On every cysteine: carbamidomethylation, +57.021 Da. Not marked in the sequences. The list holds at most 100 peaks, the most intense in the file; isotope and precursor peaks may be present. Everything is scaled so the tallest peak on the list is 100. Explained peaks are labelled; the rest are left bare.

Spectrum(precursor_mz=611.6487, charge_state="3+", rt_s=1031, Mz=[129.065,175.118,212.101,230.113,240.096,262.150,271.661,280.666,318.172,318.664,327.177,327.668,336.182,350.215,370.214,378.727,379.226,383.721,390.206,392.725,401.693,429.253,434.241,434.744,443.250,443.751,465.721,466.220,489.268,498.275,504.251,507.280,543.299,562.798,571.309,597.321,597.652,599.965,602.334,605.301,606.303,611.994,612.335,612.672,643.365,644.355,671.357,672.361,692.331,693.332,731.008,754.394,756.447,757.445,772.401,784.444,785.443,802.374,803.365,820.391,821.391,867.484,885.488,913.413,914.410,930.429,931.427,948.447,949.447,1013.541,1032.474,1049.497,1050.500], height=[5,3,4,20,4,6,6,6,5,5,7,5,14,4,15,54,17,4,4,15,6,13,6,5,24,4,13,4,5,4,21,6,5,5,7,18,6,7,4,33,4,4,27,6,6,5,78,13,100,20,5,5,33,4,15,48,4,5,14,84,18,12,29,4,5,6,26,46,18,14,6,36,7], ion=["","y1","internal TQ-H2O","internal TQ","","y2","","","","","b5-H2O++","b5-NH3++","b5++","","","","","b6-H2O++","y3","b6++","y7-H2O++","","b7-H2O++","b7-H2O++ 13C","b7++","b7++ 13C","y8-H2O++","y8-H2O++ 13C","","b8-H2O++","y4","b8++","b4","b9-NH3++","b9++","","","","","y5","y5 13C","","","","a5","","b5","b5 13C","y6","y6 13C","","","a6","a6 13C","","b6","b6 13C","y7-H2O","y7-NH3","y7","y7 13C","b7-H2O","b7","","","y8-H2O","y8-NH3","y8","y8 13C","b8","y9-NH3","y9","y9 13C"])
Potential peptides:
  RK[GG]GSQITQQSTNQSR (near certain)
Modified residues: a diglycine remnant of ubiquitin on K2
Chemical formula: C71H125N29O28
Calculated mass: 1831.9249 Da
Matched intensity: 77%
Cleavages seen: 11 of 14
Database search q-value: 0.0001
Stretches of unproven order: R1-S4

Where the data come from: Sample origin: Mus musculus. Conditions of this sample: material: macrophages; treatment: lipopolysaccharide; extract: K-ε-GG ubiquitin remnant peptide enrichment. Enzyme: trypsin. Peptides were fragmented with HCD and the spectra were recorded on Q Exactive.